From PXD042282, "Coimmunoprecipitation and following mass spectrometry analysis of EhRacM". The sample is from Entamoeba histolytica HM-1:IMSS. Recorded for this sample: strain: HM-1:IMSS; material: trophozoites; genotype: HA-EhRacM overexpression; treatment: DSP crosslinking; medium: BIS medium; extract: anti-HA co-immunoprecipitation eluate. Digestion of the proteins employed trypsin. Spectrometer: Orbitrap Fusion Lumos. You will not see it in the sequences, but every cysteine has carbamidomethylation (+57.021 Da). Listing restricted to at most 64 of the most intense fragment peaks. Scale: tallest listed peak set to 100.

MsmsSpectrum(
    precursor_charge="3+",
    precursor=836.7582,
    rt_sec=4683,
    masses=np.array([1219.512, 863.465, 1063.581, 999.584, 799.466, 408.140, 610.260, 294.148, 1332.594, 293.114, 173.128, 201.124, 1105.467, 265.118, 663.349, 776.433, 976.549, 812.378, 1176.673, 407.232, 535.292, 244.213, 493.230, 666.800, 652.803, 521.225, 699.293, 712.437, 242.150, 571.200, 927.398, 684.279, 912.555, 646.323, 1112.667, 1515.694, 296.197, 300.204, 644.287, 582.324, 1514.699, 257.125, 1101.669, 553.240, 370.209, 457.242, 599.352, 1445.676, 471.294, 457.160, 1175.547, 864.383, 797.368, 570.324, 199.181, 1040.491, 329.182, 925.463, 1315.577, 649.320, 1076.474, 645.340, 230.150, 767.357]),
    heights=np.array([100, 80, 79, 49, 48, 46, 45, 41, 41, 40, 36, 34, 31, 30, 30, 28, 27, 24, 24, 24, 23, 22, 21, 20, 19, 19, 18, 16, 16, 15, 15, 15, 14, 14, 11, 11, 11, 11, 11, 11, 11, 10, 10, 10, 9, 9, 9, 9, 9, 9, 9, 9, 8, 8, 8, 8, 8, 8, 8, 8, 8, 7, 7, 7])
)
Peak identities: 173.128: int. LS-CO, 201.124: int. LS, 230.150: y2-CH4SO, 242.150: int. LQ, 257.125: int. QQ, 265.118: a2, 293.114: b2, 294.148: y2, 329.182: int. SLQ, 370.209: int. LQQ, 407.232: y3, 408.140: b3, 457.160: int. PDDE, 457.242: int. SLQQ, 471.294: y4-CH4SO, 493.230: a4, 521.225: b4, 535.292: y4, 553.240: b9++, 571.200: int. PDDEN, 599.352: y5-CH4SO, 610.260: b10++, 646.323: y5-NH3, 649.320: b5, 663.349: y5, 666.800: b11++, 684.279: int. PDDENL, 712.437: y6-CH4SO, 776.433: y6, 799.466: y7-CH4SO, 863.465: y7, 912.555: y8-CH4SO, 976.549: y8, 999.584: y9-CH4SO, 1063.581: y9, 1105.467: b9, 1112.667: y10-CH4SO, 1176.673: y10, 1219.512: b10, 1315.577: b11-NH3, 1332.594: b11, 1445.676: b12, 1514.699: b13-H2O, 1515.694: b13-NH3
Proposed peptide: YEDIKPDDENLLSLSLQQIM(ox)K, probability 0.99
Molecular formula: C109H178N26O39S
Theoretical neutral mass: 2507.2465 Da
Mass error: +2.5 ppm
Matched intensity: 83%
From protein: Dynamin-like protein (EHI_052740, C4M3R5)
Protein's organism: Entamoeba histolytica